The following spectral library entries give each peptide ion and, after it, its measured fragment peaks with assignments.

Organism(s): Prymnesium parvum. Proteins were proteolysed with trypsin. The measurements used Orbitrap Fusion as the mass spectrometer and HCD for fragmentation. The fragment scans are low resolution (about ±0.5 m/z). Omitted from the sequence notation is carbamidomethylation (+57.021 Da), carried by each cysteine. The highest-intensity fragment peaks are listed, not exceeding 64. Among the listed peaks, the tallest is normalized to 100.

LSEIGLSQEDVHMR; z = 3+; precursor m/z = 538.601
129.19 ... 15
136.08 ... 23
143.15 ... 29
147.09 ... 8
155.16 ... 9
171.16 ... 22
173.11 ... 37 = a2
175.15 ... 21 = y1
177.15 ... 13
183.13 ... 30 = b2-H2O
185.14 ... 7
187.19 ... 22
189.16 ... 9
197.15 ... 15
199.10 ... 12
201.11 ... 30 = b2
205.14 ... 24
215.19 ... 63
216.08 ... 12
217.08 ... 22
225.15 ... 12
233.18 ... 19
243.20 ... 7
244.16 ... 13
258.18 ... 13
265.16 ... 21
272.01 ... 9
273.11 ... 9
284.22 ... 11
288.13 ... 74 = y2-H2O
293.17 ... 19
300.09 ... 10
306.21 ... 100 = y2
312.15 ... 43 = b3-H2O
316.24 ... 28
330.12 ... 18 = b3
356.27 ... 7
369.14 ... 7
373.17 ... 25
387.20 ... 8
391.21 ... 7 = y10^3
401.24 ... 39
424.25 ... 7
443.29 ... 35 = y3 or b4
449.23 ... 9
474.66 ... 8
482.30 ... 8 = b5-H2O
501.24 ... 15 = y8^2 or y13^3
502.21 ... 8
520.31 ... 27
542.28 ... 27 = y4
586.23 ... 21 = y10^2 or b11^2
642.91 ... 12 = y11^2
657.35 ... 29 = y5
685.38 ... 9
759.33 ... 8
760.42 ... 9
784.45 ... 10
786.45 ... 43 = y6
897.33 ... 8 = y7-NH3
914.51 ... 26 = y7
984.48 ... 9 = y8-NH3
1001.51 ... 74 = y8
1171.56 ... 38 = y10
Assignment confidence: secure, 99%

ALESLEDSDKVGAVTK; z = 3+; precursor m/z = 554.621
130.23 ... 9
136.15 ... 6
147.22 ... 19 = y1
157.13 ... 100 = a2
159.16 ... 9
173.18 ... 15
175.15 ... 7
185.19 ... 41 = b2
186.13 ... 9
199.14 ... 10
201.11 ... 12
203.17 ... 4
215.18 ... 9
217.10 ... 7
218.13 ... 9
230.13 ... 6 = y2-H2O
231.12 ... 4
243.10 ... 8
248.20 ... 25 = y2
249.16 ... 35
270.17 ... 4
277.09 ... 9
294.17 ... 5
309.26 ... 4
312.22 ... 10
314.13 ... 4 = b3
317.19 ... 5
318.26 ... 4
319.24 ... 13
327.10 ... 5
330.19 ... 4 = y3-NH3
333.26 ... 6
430.16 ... 4
461.20 ... 5
474.23 ... 4
475.32 ... 14 = y5
505.28 ... 6
510.31 ... 9 = y10^2
545.33 ... 5
565.94 ... 9 = y11-H2O^2
574.33 ... 8 = y6
574.81 ... 10 = y11^2
606.33 ... 6
607.33 ... 7
614.23 ... 5
631.34 ... 13 = y12^2
646.31 ... 5
674.82 ... 23 = y13^2
702.46 ... 6 = y7
721.40 ... 4
729.36 ... 14
730.39 ... 16 = a7 or y14-H2O^2
739.40 ... 32 = y14^2
754.40 ... 4
790.47 ... 4
831.44 ... 34
832.48 ... 12
842.43 ... 4
904.50 ... 11 = y9
942.41 ... 7 = b9-H2O
960.45 ... 34 = b9
961.47 ... 11 = b9 M+1
1019.54 ... 14 = y10
1148.59 ... 17 = y11
Assignment confidence: secure, 99%